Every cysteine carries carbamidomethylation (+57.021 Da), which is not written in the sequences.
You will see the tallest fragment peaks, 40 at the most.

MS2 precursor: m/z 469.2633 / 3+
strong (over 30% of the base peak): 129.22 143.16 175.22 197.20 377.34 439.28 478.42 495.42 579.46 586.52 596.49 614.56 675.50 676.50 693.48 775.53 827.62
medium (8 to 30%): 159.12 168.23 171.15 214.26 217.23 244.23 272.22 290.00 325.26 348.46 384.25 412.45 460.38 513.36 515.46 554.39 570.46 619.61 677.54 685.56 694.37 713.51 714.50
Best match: RGVVTTVNTTTTR [near certain]
Elemental formula: C57H104N20O21
Theoretical neutral mass: 1404.7685 Da
Share of listed intensity explained: 56%
Bonds covered: 9 of 12
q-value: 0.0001
Protein: Uncharacterized protein (DR_1483, Q9RUA8)
Location: 303-315
Residues whose order the peaks leave open: R1-G2
Fragment matches:
175.22  y(1)+
377.34  y(3)+
478.42  y(4)+
579.46  y(5)+
693.48  y(6)+
214.26  b(2)+
412.45  b(4)+
513.36  b(5)+
614.56  b(6)+
713.51  b(7)+
827.62  b(8)+
515.46  b(10)++
460.38  y(4)-H2O+
197.20  b(2)-NH3+
495.42  b(5)-H2O+
348.46  b(7)-H2O++
129.22  a(1)+
694.37  y(6)+ iso1
714.50  b(7)+ iso1

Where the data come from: Enzyme: trypsin. Frag. method: HCD. Fragment m/z values are accurate only to about 0.5.